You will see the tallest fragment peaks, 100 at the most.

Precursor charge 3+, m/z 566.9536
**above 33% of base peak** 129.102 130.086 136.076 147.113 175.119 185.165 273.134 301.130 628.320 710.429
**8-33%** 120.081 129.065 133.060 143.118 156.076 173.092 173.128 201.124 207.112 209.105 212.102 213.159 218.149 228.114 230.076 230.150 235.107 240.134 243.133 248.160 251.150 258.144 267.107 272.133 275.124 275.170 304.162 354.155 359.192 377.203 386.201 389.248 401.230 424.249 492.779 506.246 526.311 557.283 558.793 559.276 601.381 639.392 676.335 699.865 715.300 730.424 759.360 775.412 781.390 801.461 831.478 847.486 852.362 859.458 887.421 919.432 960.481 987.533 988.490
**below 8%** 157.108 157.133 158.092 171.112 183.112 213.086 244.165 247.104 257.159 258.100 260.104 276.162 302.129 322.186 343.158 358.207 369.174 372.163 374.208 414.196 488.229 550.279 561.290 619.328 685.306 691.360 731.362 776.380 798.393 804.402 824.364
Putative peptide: HYALDDHHALHLTR
Confidence in the match: 0.99
Modifications: none
Chemical formula: C75H111N25O21
Precursor error: +0.2 ppm
Share of listed intensity explained: 29%
Protein: Methylcrotonoyl-CoA carboxylase beta chain, mitochondrial (Mccc2, Q3ULD5)
Measured neutral mass: 1697.839 Da
Termini: one end was not made by the enzyme
Order not shown by the fragments: none
Explained peaks:
- 175.119: y1
- 276.162: y2
- 389.248: y3
- 526.311: y4
- 639.392: y5
- 710.429: y6
- 847.486: y7
- 424.249: y7^2
- 492.779: y8^2
- 699.865: y12^2
- 781.390: y13^2
- 301.130: b2
- 372.163: b3
- 243.133: b4^2
- 715.300: b6
- 852.362: b7
- 157.108: y1-H2O
- 158.092: y1-NH3
- 691.360: y12-NH3^2
- 354.155: b3-H2O
- 273.134: a2
- 824.364: a7
- 322.186: internal HAL
- 136.076: imm Y

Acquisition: Sample species: Mus musculus. Sample details: material: kidney mitochondrial membranes; genotype: wild type; health: healthy; time: age 4-5 weeks. Protease used: trypsin. Spectra were recorded on Q Exactive HF using HCD fragmentation.